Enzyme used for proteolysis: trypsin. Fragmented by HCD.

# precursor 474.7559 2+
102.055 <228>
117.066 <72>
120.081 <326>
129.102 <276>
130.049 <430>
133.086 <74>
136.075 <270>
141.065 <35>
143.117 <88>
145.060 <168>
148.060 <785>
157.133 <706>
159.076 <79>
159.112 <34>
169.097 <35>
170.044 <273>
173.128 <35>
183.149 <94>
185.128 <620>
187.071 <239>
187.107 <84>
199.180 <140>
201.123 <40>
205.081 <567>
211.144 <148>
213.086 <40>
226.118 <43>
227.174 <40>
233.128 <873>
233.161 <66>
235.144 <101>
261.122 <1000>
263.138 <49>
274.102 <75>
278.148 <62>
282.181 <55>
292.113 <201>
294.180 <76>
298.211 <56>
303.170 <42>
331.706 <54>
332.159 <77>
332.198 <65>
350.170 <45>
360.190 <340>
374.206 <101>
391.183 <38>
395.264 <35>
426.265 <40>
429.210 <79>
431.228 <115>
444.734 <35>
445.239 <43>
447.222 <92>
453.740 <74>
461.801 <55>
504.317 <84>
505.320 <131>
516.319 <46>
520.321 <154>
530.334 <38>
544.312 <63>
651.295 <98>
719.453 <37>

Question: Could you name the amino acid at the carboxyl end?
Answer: Glutamate [E].

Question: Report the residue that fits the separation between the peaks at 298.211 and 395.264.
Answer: With a residue mass of 97.053, proline (P) matches the gap of 97.053.

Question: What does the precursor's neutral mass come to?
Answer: A neutral mass of 947.497 Da follows from (m/z − 1.00728) × 2.

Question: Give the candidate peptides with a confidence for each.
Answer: ALLPYVSGE
Estimated probability: 99%

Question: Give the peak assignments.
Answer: y1 = 148.060 | a2 = 157.133 | b2 = 185.128 | y2 = 205.081 | y1-H2O = 130.049 | internal PYV = 360.190 | imm. Y = 136.075 | y2-H2O = 187.071 | imm. E = 102.055 | y3 = 292.113 | internal LPY = 374.206 | y6 = 651.295 | internal PYVS = 447.222 | internal YVS-H2O = 332.159 | y3-H2O = 274.102 | b3 = 298.211 | internal YVS = 350.170 | y4 = 391.183 | b4 = 395.264

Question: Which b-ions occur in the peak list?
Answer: b2, b3 and b4.

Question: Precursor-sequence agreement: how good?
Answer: The calculated m/z is 474.7555, so the error is +0.9 ppm.

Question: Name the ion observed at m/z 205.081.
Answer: Ion y2 is the peak at m/z 205.081: the last 2 residues (GE), charge 1+.